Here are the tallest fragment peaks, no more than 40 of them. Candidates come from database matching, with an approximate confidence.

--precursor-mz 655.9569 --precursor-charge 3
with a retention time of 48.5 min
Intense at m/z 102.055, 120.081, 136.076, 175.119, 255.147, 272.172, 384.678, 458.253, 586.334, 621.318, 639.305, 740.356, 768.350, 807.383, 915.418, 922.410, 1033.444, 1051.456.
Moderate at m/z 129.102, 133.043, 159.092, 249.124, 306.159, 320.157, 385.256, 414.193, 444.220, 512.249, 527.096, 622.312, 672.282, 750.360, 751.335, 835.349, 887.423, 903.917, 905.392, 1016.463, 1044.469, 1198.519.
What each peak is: y_1 +R at 175.12, y_2 +P at 272.17, y_3 +W at 458.25, y_4 +Y at 621.32, y_5 +E at 750.36, y_6 +G at 807.38, y_7 +N(deam) at 922.41, y_8 +E at 1051.46, y_9 +F at 1198.52, b_3 +C(cam)PR at 414.19, b_5 +PQ at 639.31, b_5(2+) at 320.16, b_6 +E at 768.35, b_6(2+) at 384.68, b_7 +F at 915.42, b_8 +E at 1044.47, y_2-NH3 at 255.15, y_8-H2O at 1033.44, a_1 at 133.04, a_6 at 740.36, a_7 at 887.42, a_8 at 1016.46, imm(E) at 102.06, imm(F) at 120.08, imm(Y) at 136.08, imm(W) at 159.09
Match: C(cam)PRPQEFEN(deam)GEYWPR
Confidence: near certain, 99%
Calculated monoisotopic mass: 1964.8475 Da; Error: +0.7 ppm; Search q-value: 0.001; Protein: Complement factor B (CFB, A0A6J2DV32); Location: 103-117; Neutral mass: 1964.849 Da; Order not fixed by the main ion series: C1-R3, P4-Q5

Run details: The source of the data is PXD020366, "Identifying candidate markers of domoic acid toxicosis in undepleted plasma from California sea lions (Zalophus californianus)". This sample is of Zalophus californianus origin. Experimental condition: material: plasma, undepleted. The protease here was trypsin. The peptides were measured on Orbitrap Fusion Lumos.